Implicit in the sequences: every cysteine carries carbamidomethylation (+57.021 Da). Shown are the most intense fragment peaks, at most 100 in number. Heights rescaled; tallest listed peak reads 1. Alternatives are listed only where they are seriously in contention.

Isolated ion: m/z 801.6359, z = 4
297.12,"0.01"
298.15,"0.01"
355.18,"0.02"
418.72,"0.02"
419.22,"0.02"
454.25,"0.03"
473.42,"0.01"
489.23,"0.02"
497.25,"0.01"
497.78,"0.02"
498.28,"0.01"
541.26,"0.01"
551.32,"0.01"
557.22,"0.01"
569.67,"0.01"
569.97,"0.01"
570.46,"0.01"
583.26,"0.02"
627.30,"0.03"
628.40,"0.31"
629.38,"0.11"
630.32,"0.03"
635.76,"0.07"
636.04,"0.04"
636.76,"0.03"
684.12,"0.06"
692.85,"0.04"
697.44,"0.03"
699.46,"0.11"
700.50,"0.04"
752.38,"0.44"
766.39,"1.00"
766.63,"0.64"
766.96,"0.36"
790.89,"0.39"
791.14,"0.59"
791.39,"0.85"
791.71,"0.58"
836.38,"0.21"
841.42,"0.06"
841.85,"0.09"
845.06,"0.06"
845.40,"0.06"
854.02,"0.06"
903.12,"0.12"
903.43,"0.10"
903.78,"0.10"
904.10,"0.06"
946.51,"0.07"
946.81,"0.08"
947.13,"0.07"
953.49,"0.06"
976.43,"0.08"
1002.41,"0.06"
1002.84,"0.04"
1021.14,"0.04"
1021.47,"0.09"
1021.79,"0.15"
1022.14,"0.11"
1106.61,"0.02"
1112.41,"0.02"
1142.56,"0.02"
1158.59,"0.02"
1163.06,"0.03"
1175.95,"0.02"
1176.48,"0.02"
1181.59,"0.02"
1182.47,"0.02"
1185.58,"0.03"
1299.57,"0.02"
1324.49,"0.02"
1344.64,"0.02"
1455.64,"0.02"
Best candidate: (+43.01)-VGPAEWTHAYGSPTHNAGFSVSAHAPAWVR, probability 75%
What each peak is: 628.40 y5, 699.46 y6 +A, 836.38 y7 +H, 454.25 y8++ +A, 497.78 y9++ +S, 692.85 y13++, 1455.64 y14 +A, 854.02 y16++ +HN, 903.12 y25+++, 1002.41 y28+++ +PAE, 1021.47 y29+++ +G, 766.63 b22+++, 845.06 y16-H2O++, 629.38 y5 iso1, 700.50 y6 iso1

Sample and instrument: The analysed material came from Acidithiobacillus caldus. Part of a biomining project studying planktonic and mineral-attached (biofilm) cells of acidophilic bacteria during chalcopyrite bioleaching, alone or in combinations and inoculation orders. This dataset holds proteomes of planktonic Acidithiobacillus caldus cells. Sample details: material: planktonic cells. The protein sample was treated with trypsin for digestion. Measured on LTQ Orbitrap Elite. Fragment tolerance: 0.5 m/z.